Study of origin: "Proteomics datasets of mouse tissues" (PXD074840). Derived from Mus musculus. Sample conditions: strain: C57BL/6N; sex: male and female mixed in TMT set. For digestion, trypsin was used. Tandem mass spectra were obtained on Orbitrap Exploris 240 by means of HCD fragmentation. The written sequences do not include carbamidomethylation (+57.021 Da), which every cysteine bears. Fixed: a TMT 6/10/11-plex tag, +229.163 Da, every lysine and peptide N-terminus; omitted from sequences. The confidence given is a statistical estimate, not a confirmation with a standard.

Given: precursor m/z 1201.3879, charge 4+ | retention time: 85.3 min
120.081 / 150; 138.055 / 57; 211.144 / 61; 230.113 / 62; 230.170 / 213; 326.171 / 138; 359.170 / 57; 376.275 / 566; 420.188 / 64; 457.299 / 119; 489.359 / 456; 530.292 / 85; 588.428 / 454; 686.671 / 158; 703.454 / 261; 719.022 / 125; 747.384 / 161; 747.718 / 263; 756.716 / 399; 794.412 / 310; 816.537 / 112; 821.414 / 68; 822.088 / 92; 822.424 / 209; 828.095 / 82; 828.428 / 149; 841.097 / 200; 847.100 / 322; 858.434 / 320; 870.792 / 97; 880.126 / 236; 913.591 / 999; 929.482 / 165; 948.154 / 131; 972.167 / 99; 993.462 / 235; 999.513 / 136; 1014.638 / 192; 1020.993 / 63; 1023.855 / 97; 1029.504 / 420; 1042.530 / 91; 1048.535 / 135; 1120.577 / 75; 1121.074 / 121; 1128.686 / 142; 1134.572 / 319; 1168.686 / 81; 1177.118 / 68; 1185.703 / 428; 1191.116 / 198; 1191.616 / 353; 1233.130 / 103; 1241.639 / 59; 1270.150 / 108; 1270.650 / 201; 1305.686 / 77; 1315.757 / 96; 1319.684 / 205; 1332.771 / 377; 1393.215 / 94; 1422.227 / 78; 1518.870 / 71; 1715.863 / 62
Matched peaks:
y1: 376.275
y2: 489.359
y3: 588.428
y4: 703.454
y5: 816.537
y6: 913.591
y6++: 457.299
y7: 1014.638
y8: 1128.686
y9: 1185.703
y10: 1332.771
y12: 1518.870
b2: 530.292
b4: 821.414
b6: 993.462
b10: 1715.863
b10++: 858.434
b13++: 1029.504
b13+++: 686.671
b14+++: 719.022
b15++: 1134.572
b15+++: 756.716
b16++: 1191.116
b16+++: 794.412
b17++: 1241.639
b17+++: 828.095
b18++: 1270.150
b18+++: 847.100
b19++: 1319.684
b19+++: 880.126
b20++: 1393.215
b21+++: 948.154
y9-NH3: 1168.686
y10-NH3: 1315.757
b13-NH3++: 1020.993
b17-NH3++: 1233.130
internal PL: 211.144
internal GAT: 230.113
internal PLD: 326.171
internal FGNT: 420.188
Imm-F: 120.081
cleaved tag: 230.170
b17+++ isotope: 828.428
b16++ isotope: 1191.616
b18++ isotope: 1270.650
Proposed sequence: NWYQGDNHNKPMNPLITGVFGATAGAASVFGNTPLDVIK
Probability correct: 0.99
Elemental formula: C209[13C]12H340N53[15N]3O61S
Theoretical neutral mass: 4801.5259 Da
Precursor mass error: -0.7 ppm
Bond coverage: 24 of 38
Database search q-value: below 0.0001
Taxon: Mus musculus
Measured neutral mass: 4801.522 Da
Order taken from the database: N1-W2, Y3-Q4, G5-D6, N7-K10, P11-N13, A22-A27, S28-V29